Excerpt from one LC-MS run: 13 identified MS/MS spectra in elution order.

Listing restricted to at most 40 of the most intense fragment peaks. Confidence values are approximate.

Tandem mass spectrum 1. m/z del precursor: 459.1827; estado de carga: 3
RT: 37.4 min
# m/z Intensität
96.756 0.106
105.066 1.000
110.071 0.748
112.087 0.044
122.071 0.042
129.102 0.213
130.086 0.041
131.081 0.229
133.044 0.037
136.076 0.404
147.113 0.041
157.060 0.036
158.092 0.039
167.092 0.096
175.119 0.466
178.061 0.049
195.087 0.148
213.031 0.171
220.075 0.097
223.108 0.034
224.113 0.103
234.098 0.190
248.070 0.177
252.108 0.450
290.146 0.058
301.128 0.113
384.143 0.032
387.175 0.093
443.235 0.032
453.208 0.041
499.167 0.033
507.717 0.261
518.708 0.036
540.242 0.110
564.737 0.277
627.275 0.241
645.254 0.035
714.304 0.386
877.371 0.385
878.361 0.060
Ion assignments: 110.071: imm H, 112.087: imm R-NH3, 133.044: imm C(cam), 136.076: imm Y, 158.092: y(1)-NH3, 167.092: int GH-CO, 175.119: y(1), 195.087: int GH, 220.075: a(2), 248.070: b(2), 252.108: int GGH, 290.146: y(2), 301.128: int HY, 453.208: y(3), 499.167: b(5), 507.717: y(8)^2+, 540.242: y(4), 564.737: y(10)^2+, 627.275: y(5), 714.304: y(6), 877.371: y(7)
Possible sequences:
1. SC[Carbamidomethyl]GGHYSSSYDR 99%
Share of listed intensity explained: 64%
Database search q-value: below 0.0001

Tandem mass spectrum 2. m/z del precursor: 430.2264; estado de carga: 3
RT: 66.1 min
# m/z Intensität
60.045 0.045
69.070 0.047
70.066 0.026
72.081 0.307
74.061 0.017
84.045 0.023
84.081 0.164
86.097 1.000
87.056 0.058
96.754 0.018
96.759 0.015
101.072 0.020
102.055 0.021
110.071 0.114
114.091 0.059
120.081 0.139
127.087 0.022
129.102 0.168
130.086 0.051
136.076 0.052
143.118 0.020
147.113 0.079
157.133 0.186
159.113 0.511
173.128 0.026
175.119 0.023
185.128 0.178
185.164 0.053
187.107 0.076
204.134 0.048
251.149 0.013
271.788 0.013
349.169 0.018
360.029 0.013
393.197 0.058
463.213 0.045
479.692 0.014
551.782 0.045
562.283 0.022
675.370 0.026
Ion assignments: 60.045: a(1), 72.081: imm V, 74.061: y(1)^2+, 84.045: imm Q-NH3, 84.081: imm K-NH3, 86.097: imm L/I, 87.056: imm N, 101.072: imm Q, 110.071: imm H, 120.081: imm F, 129.102: y(1)-H2O, 130.086: y(1)-NH3, 147.113: y(1), 159.113: a(2), 187.107: b(2), 204.134: y(2), 251.149: int LH, 393.197: y(7)^2+, 551.782: y(10)^2+
Possible sequences:
1. SVFGLHNQTTGK 90%
Share of listed intensity explained: 77%
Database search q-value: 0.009

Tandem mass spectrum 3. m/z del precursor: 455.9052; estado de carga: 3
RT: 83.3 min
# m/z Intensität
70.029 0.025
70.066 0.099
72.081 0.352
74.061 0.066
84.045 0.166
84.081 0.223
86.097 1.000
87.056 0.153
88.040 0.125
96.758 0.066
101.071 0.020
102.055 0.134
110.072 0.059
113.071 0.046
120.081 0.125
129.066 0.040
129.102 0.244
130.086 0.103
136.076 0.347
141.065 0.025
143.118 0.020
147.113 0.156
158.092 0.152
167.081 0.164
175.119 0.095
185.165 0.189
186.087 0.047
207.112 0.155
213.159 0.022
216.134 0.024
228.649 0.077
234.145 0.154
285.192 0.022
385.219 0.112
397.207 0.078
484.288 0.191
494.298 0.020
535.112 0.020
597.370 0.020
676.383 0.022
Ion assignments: 72.081: imm V, 74.061: y(1)^2+, 84.045: imm E-H2O, 84.081: imm K-NH3, 86.097: imm L/I, 87.056: imm N, 88.040: imm D, 102.055: imm E, 129.102: y(1)-H2O, 130.086: y(1)-NH3, 136.076: imm Y, 147.113: y(1), 185.165: int VL-CO, 213.159: int VL, 216.134: y(2)-H2O, 234.145: y(2), 385.219: b(3), 397.207: y(3), 484.288: b(4), 597.370: b(5)
Possible sequences:
1. IRDVLNEEYSK 99%
Share of listed intensity explained: 75%
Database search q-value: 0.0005

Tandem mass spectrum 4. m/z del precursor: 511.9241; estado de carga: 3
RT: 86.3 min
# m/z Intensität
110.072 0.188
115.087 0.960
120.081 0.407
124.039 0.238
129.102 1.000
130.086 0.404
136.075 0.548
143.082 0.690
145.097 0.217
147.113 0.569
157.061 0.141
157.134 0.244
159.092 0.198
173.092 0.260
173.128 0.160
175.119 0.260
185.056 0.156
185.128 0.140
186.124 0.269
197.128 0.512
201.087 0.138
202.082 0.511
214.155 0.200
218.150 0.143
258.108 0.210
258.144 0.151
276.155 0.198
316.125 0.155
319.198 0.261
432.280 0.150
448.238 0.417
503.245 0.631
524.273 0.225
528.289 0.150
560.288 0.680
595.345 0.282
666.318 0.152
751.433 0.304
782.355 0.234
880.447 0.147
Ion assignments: 129.102: y(1)-H2O, 130.086: y(1)-NH3, 147.113: y(1), 185.056: b(2)-NH3, 202.082: b(2), 316.125: b(3), 503.245: y(9)-NH3^2+, 528.289: y(10)-CH4SO^2+, 560.288: y(10)^2+
Possible sequences:
1. SNNVPSM[Oxidation]DVDALKK 90%
Share of listed intensity explained: 33%
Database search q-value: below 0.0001

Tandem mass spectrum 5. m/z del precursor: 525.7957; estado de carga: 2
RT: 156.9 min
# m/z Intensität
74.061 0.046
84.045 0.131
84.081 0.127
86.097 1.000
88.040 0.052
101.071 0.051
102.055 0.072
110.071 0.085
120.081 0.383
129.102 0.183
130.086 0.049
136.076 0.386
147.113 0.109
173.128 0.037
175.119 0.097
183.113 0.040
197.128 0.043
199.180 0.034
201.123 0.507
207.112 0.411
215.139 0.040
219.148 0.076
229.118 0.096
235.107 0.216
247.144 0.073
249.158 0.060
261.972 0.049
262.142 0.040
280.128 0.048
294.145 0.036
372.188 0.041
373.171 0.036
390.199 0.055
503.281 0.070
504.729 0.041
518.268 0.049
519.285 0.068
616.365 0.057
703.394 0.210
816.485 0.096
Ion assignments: 84.045: imm Q-NH3, 84.081: imm K-NH3, 86.097: imm L/I, 88.040: imm D, 101.071: imm Q, 129.102: y(1)-H2O, 130.086: y(1)-NH3, 136.076: imm Y, 147.113: y(1), 173.128: int IS-CO, 183.113: int IS-H2O, 201.123: int IS, 207.112: a(2), 235.107: b(2), 262.142: y(2), 372.188: y(3)-H2O, 373.171: y(3)-NH3, 390.199: y(3), 503.281: y(4), 616.365: y(5), 703.394: y(6), 816.485: y(7)
Possible sequences:
1. AYISLIQDK 99%
Share of listed intensity explained: 74%
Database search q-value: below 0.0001

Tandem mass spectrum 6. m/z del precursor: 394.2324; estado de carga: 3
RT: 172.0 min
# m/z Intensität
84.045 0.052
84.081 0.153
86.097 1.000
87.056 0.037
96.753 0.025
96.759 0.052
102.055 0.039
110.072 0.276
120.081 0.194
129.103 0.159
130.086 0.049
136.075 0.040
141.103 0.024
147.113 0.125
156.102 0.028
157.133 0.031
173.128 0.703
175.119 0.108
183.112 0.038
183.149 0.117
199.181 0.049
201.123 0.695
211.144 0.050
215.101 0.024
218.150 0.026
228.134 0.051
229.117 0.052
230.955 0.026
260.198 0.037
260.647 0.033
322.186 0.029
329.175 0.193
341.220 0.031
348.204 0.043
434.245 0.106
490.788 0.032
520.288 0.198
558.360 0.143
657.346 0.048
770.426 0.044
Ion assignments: 86.097: imm L/I, 110.072: imm H, 120.081: imm F, 173.128: a(2), 175.119: y(1), 183.112: b(2)-H2O, 183.149: int LP-CO, 201.123: b(2), 211.144: int LP, 260.647: y(4)^2+, 322.186: y(2), 329.175: y(5)^2+, 348.204: int PIH, 434.245: y(7)^2+, 490.788: y(8)^2+, 520.288: y(4), 657.346: y(5), 770.426: y(6)
Possible sequences:
1. SILPIHPTFR 99%
Share of listed intensity explained: 76%
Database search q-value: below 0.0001

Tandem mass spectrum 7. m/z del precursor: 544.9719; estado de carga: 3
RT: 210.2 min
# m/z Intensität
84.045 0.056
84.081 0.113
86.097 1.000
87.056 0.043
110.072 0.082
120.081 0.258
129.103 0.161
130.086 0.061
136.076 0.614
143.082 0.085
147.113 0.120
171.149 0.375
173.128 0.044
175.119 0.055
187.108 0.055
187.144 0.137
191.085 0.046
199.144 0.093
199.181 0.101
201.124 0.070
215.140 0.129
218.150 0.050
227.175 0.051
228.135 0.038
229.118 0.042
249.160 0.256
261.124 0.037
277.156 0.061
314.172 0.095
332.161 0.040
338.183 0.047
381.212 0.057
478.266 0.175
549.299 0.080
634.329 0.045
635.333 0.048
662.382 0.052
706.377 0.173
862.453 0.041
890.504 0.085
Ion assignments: 84.045: imm E-H2O, 84.081: imm K-NH3, 86.097: imm L/I, 110.072: imm H, 120.081: imm F, 129.103: y(1)-H2O, 130.086: y(1)-NH3, 136.076: imm Y, 147.113: y(1), 173.128: int VT-CO, 187.144: int TL-CO, 201.124: int VT, 215.140: int TL, 229.118: int VE, 249.160: a(2), 277.156: b(2), 338.183: int VTH, 381.212: y(3), 706.377: y(6)
Possible sequences:
1. LYTLVTHVPVESFK 90%
Share of listed intensity explained: 67%
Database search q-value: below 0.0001

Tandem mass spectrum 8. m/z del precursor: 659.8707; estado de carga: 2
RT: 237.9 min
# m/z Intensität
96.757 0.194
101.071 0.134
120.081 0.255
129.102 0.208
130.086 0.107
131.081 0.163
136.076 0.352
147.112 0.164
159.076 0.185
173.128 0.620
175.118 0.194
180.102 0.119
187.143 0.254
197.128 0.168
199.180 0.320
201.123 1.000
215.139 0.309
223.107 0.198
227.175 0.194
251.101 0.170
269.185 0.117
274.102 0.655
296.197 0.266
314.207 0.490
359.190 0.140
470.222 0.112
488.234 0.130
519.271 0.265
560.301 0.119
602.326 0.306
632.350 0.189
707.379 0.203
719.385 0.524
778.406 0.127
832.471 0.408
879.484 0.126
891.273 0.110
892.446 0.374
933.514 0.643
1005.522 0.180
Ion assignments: 101.071: imm Q, 120.081: imm F, 129.102: y(1)-H2O, 130.086: y(1)-NH3, 147.112: y(1), 173.128: a(2), 201.123: b(2), 296.197: b(3)-H2O, 314.207: b(3), 560.301: y(5), 778.406: y(7), 892.446: y(8), 1005.522: y(9)
Possible sequences:
1. SLIINAFGDQIK 99%
Share of listed intensity explained: 37%
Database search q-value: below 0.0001
Probably mixed in: SADITLSIAC[Carbamidomethyl]LR/2 at m/z 660.35, with 159.076: b(2), 175.118: y(1), 274.102: b(3), 488.234: b(5), 519.271: y(4), 632.350: y(5), 719.385: y(6), 832.471: y(7), 933.514: y(8)

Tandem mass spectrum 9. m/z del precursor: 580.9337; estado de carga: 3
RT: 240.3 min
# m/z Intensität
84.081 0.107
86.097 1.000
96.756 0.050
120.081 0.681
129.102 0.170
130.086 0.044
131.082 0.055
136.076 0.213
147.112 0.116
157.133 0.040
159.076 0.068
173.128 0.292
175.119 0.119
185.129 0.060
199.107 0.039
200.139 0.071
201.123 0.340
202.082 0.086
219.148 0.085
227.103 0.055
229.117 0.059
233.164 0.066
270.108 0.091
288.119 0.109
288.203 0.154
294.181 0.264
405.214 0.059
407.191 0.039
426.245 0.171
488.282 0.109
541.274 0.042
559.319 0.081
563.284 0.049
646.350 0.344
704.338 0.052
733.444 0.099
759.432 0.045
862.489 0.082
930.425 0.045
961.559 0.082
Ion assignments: 86.097: imm L/I, 120.081: imm F, 136.076: imm Y, 157.133: int IA-CO, 175.119: y(1), 185.129: int IA, 199.107: int PE-CO, 202.082: b(2), 227.103: int PE, 270.108: int DGP, 426.245: y(4), 541.274: y(5), 704.338: y(6), 930.425: y(8)
Possible sequences:
1. SNIADYFPEYDGPPR 90%
Share of listed intensity explained: 47%
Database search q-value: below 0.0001

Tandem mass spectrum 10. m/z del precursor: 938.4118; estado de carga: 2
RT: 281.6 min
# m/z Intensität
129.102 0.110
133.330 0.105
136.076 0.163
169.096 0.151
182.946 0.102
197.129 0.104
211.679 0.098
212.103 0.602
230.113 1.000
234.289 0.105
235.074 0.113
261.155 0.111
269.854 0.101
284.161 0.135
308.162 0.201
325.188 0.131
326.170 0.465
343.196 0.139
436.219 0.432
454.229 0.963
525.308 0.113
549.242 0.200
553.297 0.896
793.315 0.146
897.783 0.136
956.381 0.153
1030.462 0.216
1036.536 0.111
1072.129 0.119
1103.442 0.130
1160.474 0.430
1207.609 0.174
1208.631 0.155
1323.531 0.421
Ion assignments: 129.102: y(1)-H2O, 136.076: imm Y, 197.129: a(2), 212.103: int TQ-H2O, 230.113: int TQ, 261.155: y(2), 308.162: b(3)-H2O, 325.188: int ITQ-H2O, 326.170: b(3), 343.196: int ITQ, 436.219: b(4)-H2O, 454.229: b(4), 549.242: y(4), 553.297: b(5), 793.315: y(6), 956.381: y(7), 1103.442: y(8), 1160.474: y(9), 1323.531: y(10)
Possible sequences:
1. [Gln->pyro-Glu]-QITQVYGFYDEC[Carbamidomethyl]QNK 99%
Share of listed intensity explained: 78%
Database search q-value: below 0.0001

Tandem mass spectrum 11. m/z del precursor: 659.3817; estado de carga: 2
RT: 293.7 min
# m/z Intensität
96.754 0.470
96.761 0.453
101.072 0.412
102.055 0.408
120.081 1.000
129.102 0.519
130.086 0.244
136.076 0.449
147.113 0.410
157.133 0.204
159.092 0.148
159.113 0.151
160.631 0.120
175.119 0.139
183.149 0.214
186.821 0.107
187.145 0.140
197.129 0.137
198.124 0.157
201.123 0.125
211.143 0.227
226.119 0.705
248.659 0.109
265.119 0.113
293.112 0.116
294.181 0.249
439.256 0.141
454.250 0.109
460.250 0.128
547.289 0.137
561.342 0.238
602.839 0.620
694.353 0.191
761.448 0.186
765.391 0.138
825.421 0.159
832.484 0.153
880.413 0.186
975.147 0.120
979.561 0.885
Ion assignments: 101.072: imm Q, 120.081: imm F, 129.102: y(1)-H2O, 130.086: y(1)-NH3, 147.113: y(1), 183.149: a(2), 198.124: int PQ-CO, 201.123: int SL, 211.143: b(2), 226.119: int PQ, 294.181: y(2), 561.342: y(5), 602.839: y(11)^2+, 761.448: y(7), 832.484: y(8), 979.561: y(9)
Possible sequences:
1. IPQFASLGPLFK 99%
Share of listed intensity explained: 58%
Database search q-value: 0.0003

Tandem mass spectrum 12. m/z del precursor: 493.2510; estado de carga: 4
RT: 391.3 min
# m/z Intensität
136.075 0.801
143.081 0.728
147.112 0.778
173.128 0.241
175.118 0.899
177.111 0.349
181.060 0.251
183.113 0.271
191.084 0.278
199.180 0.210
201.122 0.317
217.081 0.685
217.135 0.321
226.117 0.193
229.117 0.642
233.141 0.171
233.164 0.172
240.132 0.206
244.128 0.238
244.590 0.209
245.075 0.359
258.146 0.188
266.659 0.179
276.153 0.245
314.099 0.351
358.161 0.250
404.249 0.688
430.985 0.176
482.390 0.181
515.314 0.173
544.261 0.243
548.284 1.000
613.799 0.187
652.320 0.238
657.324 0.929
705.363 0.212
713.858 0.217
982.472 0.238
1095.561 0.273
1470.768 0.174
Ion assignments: 136.075: imm Y, 147.112: y(1), 201.122: a(2), 217.081: int ES, 229.117: b(2), 244.128: int DK, 245.075: int DE, 258.146: y(2)-H2O, 276.153: y(2), 358.161: b(3), 404.249: y(3), 544.261: b(5), 548.284: y(9)^2+, 613.799: y(10)^2+, 657.324: y(11)^2+, 705.363: y(12)-NH3^2+, 713.858: y(12)^2+, 982.472: y(8), 1095.561: y(9)
Possible sequences:
1. IDESVLSMLGDKYDKEK 99%
Share of listed intensity explained: 59%
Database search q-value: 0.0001

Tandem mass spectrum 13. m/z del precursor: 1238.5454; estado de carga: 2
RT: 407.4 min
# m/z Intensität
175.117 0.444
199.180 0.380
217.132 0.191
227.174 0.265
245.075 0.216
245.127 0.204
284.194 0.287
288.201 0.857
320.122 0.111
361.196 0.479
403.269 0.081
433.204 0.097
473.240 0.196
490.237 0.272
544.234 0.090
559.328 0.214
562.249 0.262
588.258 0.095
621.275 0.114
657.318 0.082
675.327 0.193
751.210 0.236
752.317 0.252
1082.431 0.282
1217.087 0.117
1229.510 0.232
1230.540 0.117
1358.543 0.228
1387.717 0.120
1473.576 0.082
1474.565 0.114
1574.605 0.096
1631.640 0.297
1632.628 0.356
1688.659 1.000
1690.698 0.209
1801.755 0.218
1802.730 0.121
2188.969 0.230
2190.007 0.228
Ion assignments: 175.117: y(1), 199.180: a(2), 227.174: b(2), 245.075: int DE, 284.194: b(3), 320.122: int GFD, 361.196: y(2), 433.204: int IGFD, 490.237: y(3), 621.275: y(4), 657.318: b(6)-H2O, 675.327: b(6), 752.317: y(5), 1082.431: y(8), 1229.510: y(9), 1358.543: y(10), 1473.576: y(11), 1574.605: y(12), 1631.640: y(13), 1688.659: y(14), 1801.755: y(15)
Possible sequences:
1. IIGFDELGGTDEFSNEMMEWR 99%
Share of listed intensity explained: 58%
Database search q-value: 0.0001

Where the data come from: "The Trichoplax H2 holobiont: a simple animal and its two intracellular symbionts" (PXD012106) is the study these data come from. Sample species: Trichoplax sp. H2. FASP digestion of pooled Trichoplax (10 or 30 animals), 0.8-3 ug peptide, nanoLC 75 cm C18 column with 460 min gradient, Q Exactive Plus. Digestion protease: trypsin. Frag. method: HCD.